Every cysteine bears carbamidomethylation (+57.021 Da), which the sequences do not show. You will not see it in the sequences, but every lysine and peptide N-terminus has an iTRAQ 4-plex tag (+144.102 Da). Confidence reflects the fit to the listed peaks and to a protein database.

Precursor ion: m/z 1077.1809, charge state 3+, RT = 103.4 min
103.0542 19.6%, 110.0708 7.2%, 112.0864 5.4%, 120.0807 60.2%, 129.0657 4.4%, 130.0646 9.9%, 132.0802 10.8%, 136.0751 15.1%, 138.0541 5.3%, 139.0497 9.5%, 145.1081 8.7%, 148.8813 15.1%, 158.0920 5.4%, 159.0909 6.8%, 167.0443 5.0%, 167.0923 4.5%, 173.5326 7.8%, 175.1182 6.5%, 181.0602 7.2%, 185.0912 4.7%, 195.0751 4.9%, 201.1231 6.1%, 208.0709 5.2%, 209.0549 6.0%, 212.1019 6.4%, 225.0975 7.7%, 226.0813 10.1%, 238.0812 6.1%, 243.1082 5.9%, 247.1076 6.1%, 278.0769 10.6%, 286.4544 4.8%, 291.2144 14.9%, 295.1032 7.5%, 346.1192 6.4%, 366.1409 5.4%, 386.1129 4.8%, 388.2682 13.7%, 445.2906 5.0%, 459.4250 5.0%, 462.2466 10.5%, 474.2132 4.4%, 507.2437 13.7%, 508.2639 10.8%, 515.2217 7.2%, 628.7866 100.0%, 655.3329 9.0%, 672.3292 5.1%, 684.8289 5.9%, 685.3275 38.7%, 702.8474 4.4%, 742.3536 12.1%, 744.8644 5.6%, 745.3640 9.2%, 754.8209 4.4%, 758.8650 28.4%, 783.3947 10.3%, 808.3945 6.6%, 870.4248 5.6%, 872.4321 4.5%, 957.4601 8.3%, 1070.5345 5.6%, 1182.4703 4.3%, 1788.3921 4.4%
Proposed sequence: FSTFDRDQDLFVQNCAALSSGAFWFR (0.99)
Elemental formula: C144[13C]3H209N38[15N]O42S
Calculated mass: 3228.5209 Da
Error: -0.0 ppm
Intensity explained: 57%
Protein: Microfibril-associated glycoprotein 4 (MFAP4, P55083)
Position in protein: 185-210
Neutral mass: 3228.521 Da
Annotation:
103.0542 19.6% (?), 110.0708 7.2% (?), 112.0864 5.4% (Imm-R-NH3), 120.0807 60.2% (Imm-F), 129.0657 4.4% (internal GA), 130.0646 9.9% (?), 132.0802 10.8% (?), 136.0751 15.1% (?), 138.0541 5.3% (?), 139.0497 9.5% (?), 145.1081 8.7% (cleaved tag), 148.8813 15.1% (?), 158.0920 5.4% (y1-NH3), 159.0909 6.8% (Imm-W), 167.0443 5.0% (?), 167.0923 4.5% (?), 173.5326 7.8% (?), 175.1182 6.5% (y1), 181.0602 7.2% (?), 185.0912 4.7% (?), 195.0751 4.9% (?), 201.1231 6.1% (internal LS), 208.0709 5.2% (?), 209.0549 6.0% (?), 212.1019 6.4% (?), 225.0975 7.7% (?), 226.0813 10.1% (?), 238.0812 6.1% (?), 243.1082 5.9% (internal QN), 247.1076 6.1% (?), 278.0769 10.6% (?), 286.4544 4.8% (?), 291.2144 14.9% (?), 295.1032 7.5% (?), 346.1192 6.4% (internal NCA), 366.1409 5.4% (?), 386.1129 4.8% (?), 388.2682 13.7% (?), 445.2906 5.0% (?), 459.4250 5.0% (?), 462.2466 10.5% (b3-H2O), 474.2132 4.4% (?), 507.2437 13.7% (b7^2+), 508.2639 10.8% (y3), 515.2217 7.2% (internal DRDQ), 628.7866 100.0% (b9^2+), 655.3329 9.0% (y4), 672.3292 5.1% (?), 684.8289 5.9% (?), 685.3275 38.7% (b10^2+), 702.8474 4.4% (?), 742.3536 12.1% (b5), 744.8644 5.6% (?), 745.3640 9.2% (?), 754.8209 4.4% (?), 758.8650 28.4% (b11^2+), 783.3947 10.3% (y6), 808.3945 6.6% (b12^2+), 870.4248 5.6% (y7), 872.4321 4.5% (b13^2+), 957.4601 8.3% (y8), 1070.5345 5.6% (y9), 1182.4703 4.3% (?), 1788.3921 4.4% (?)

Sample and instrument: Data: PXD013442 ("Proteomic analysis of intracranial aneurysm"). The sample was obtained from Homo sapiens. Conditions of this sample: material: brain vessel tissue; groups in itraq mix: control and three intracranial aneurysm subgroups (pooled). Peptides were produced with trypsin as the protease. The fragmentation method was HCD, and the measurements were made on LTQ Orbitrap.